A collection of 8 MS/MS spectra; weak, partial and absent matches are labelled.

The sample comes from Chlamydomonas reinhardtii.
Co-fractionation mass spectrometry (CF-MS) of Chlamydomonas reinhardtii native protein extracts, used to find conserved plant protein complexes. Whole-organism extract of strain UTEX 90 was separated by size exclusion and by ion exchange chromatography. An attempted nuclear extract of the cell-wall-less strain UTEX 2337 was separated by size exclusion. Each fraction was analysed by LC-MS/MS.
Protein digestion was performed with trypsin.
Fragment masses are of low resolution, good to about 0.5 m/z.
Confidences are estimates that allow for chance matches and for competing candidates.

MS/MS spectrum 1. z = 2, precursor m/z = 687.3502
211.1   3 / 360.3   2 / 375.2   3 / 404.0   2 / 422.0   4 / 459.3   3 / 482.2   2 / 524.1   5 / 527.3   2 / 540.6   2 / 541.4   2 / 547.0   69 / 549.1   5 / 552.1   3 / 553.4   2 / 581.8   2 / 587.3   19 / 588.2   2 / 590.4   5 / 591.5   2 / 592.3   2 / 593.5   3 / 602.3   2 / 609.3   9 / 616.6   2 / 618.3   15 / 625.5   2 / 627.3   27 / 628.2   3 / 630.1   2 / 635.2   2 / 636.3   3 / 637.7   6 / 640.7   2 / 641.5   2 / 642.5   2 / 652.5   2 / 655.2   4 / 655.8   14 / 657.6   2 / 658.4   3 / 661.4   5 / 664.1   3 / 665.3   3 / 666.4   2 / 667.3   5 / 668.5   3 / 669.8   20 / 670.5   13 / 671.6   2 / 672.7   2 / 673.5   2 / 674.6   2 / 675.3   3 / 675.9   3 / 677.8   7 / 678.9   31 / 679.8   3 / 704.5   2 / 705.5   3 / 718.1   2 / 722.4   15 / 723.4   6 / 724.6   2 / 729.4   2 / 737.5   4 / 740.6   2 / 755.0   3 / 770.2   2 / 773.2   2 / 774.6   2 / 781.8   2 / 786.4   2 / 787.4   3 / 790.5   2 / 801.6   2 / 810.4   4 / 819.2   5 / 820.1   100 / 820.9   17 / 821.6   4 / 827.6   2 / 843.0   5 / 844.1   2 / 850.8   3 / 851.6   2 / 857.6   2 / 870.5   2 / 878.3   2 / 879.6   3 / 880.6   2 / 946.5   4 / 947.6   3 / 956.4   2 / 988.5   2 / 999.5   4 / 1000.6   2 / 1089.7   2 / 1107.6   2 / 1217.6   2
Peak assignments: none
Likeliest peptide: no confident match

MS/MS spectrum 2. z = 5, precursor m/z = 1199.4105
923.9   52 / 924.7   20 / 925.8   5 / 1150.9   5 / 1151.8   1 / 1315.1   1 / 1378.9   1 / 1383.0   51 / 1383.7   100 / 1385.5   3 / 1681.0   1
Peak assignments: none
Likeliest peptide: unassigned

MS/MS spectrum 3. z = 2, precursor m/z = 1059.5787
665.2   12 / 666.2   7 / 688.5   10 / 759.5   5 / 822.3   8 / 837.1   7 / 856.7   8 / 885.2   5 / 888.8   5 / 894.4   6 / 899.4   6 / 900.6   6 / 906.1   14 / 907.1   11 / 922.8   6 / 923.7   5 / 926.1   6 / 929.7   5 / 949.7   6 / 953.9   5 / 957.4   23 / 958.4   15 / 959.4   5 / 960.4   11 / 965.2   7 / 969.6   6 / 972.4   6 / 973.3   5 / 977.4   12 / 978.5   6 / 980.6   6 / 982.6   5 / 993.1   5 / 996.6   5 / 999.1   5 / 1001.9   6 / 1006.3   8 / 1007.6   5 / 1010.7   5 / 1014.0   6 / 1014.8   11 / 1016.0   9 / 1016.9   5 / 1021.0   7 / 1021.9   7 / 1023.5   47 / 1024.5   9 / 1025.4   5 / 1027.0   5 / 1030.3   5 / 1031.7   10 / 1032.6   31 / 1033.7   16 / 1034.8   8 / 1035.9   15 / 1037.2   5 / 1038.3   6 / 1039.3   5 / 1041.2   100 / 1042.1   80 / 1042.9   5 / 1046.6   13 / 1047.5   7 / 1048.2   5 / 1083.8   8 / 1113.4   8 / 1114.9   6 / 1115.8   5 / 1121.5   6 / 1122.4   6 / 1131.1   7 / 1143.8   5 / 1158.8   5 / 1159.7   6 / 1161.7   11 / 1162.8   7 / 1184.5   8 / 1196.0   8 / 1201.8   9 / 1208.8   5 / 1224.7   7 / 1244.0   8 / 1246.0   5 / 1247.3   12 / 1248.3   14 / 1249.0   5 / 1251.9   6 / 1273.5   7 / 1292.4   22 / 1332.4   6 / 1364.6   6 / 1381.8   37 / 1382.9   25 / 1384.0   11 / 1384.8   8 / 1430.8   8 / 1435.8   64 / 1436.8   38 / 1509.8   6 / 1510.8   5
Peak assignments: none
Likeliest peptide: unidentified

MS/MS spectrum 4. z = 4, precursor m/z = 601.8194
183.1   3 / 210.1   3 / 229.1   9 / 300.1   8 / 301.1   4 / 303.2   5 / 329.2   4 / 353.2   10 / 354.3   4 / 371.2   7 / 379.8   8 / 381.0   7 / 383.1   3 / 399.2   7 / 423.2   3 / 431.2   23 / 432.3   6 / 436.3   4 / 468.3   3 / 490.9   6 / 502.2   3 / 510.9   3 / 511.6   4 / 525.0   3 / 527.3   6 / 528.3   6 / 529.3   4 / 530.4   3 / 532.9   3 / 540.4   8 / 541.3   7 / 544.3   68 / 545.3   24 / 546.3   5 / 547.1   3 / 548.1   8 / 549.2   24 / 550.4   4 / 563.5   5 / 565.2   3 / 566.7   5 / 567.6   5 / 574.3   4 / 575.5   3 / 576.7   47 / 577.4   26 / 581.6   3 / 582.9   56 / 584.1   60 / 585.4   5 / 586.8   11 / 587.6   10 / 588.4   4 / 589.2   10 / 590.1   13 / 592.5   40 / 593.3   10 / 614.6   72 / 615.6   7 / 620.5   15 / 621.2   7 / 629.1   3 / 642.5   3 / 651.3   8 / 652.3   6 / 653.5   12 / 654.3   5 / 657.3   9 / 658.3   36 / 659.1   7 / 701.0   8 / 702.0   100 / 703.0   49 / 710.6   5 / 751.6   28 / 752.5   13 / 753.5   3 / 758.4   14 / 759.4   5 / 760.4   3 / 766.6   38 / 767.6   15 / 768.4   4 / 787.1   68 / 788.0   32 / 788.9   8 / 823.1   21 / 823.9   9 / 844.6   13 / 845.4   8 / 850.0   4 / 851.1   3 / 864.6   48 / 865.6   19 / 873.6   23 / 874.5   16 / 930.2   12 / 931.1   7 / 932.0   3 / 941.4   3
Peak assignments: 544.3 [y6]; 787.1 [y17++]; 751.6 [y16++]; 545.3 [y6 isotope]; 844.6 [y10]; 845.4 [y10 isotope]; 303.2 [y3]
Likeliest peptide: SIDGKPFSATPQLSMSAAAAVAVGK (0.45)

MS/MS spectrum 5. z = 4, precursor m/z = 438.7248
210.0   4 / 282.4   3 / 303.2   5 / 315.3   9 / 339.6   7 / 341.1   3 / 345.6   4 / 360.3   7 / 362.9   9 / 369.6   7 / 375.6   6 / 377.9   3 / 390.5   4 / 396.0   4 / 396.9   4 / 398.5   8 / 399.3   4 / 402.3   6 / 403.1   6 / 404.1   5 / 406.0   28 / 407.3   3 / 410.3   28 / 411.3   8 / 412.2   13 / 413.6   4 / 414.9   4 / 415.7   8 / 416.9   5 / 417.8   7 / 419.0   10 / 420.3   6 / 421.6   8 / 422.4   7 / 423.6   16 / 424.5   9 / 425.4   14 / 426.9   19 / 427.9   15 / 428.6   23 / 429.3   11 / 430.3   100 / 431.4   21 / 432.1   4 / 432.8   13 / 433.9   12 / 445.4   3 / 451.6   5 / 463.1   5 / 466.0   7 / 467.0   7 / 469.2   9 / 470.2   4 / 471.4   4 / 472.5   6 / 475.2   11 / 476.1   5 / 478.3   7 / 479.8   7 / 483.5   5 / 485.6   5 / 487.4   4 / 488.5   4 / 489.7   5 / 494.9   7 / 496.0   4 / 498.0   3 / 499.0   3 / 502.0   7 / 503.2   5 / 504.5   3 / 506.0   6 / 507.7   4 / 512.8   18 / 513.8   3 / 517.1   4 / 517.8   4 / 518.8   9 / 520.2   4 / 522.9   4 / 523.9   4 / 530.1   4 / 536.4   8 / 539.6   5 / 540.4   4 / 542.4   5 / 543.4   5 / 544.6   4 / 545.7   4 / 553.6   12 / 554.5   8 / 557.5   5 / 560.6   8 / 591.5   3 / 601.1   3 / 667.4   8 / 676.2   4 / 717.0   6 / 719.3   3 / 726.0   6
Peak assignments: none
Likeliest peptide: unidentified

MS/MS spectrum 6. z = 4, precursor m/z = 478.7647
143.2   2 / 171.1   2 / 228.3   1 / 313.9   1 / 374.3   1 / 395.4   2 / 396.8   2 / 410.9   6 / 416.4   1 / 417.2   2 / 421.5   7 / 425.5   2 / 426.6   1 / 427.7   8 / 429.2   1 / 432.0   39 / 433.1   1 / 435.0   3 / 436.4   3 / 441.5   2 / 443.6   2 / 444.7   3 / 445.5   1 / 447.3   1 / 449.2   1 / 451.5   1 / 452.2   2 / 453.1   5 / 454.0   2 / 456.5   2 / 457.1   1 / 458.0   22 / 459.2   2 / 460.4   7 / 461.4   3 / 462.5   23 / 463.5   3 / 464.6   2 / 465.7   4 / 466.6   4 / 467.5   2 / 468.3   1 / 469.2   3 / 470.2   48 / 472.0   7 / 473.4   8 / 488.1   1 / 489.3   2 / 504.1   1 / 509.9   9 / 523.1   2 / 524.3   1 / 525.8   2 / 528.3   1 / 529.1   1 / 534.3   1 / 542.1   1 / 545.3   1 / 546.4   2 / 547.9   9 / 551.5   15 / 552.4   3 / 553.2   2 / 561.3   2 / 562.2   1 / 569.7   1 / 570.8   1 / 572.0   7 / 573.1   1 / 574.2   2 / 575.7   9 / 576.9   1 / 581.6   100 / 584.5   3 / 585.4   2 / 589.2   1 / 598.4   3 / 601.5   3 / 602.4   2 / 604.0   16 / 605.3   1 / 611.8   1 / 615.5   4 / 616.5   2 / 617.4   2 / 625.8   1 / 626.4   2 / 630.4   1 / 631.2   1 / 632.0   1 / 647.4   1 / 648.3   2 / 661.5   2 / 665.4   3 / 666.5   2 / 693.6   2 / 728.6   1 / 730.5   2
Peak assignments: 581.6 [y17+++]; 470.2 [b5-NH3 or y14-H2O+++]; 551.5 [y11++]; 575.7 [y17-H2O+++ or y17-NH3+++]; 547.9 [y16+++]; 509.9 [y15+++]; 473.4 [y9++]; 460.4 [y3]; 615.5 [y12++]; 469.2 [b5-H2O]; 584.5 [b6]; 626.4 [b13++]; 171.1 [b2]
Likeliest peptide: GLTNTPVKGVGVQGGSRER (0.90)
Mods: none
Precursor error: +0.6 ppm
Intensity explained: 45%
Cleavages seen: 9 of 18

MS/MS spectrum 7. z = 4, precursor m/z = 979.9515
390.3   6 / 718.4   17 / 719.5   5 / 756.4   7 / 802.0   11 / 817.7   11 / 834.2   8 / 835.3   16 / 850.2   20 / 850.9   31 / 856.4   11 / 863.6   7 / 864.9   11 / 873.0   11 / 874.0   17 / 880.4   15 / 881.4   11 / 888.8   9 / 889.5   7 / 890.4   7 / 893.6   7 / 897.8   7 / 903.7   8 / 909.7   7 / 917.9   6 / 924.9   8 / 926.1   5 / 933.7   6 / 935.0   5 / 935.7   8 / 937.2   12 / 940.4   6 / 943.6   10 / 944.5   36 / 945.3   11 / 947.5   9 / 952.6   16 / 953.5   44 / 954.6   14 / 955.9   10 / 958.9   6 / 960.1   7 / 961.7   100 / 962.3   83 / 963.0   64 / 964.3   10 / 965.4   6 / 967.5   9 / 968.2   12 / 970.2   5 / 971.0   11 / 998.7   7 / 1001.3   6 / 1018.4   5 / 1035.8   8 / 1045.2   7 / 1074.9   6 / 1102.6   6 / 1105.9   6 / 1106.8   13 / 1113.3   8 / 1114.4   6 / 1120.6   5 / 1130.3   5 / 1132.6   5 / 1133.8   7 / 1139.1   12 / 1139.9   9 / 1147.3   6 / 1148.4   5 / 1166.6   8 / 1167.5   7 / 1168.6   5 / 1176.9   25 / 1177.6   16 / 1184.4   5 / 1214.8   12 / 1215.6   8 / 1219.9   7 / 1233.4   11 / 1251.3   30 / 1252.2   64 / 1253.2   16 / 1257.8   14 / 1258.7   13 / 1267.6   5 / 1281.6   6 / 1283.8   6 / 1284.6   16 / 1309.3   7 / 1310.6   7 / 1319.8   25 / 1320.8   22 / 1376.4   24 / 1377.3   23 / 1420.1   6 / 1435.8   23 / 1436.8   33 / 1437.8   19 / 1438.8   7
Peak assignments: 1319.8 [b24++]; 1376.4 [b25++]; 880.4 [b24+++]; 1257.8 [y22++ or b34+++]; 1139.1 [b31+++]; 1214.8 [y32+++ or b33+++]; 971.0 [y17++]; 1166.6 [y10]; 1035.8 [y18++]; 1167.5 [y10 isotope]; 863.6 [y7]; 390.3 [y3]; 1102.6 [b10]
Likeliest peptide: M(ox)AGEIKDEVIDADDSLEEDFKAEAISSENM(ox)VLNEK (0.55)

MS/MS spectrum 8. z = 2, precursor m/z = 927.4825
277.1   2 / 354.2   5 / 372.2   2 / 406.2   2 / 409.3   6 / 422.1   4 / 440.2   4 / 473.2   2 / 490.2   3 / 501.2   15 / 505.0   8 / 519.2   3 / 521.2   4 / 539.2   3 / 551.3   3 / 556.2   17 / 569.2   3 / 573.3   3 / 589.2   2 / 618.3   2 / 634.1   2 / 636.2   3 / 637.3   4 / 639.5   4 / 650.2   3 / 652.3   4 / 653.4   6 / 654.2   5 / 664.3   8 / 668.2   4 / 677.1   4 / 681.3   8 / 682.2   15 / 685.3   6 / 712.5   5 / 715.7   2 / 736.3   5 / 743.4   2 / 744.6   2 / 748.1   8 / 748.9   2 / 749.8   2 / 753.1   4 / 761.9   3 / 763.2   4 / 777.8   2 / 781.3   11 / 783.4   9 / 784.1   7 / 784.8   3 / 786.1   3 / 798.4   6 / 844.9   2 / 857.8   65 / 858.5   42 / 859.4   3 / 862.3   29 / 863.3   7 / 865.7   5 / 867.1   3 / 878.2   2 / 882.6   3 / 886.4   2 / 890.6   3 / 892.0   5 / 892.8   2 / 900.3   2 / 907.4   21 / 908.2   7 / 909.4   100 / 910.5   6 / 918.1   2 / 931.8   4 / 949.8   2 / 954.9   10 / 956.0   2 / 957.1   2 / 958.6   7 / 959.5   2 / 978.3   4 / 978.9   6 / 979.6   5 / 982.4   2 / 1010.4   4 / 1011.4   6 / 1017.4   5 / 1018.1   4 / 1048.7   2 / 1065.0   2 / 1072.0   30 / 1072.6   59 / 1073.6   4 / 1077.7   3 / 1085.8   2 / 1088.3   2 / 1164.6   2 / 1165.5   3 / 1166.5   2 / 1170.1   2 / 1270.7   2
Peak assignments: none
Likeliest peptide: none found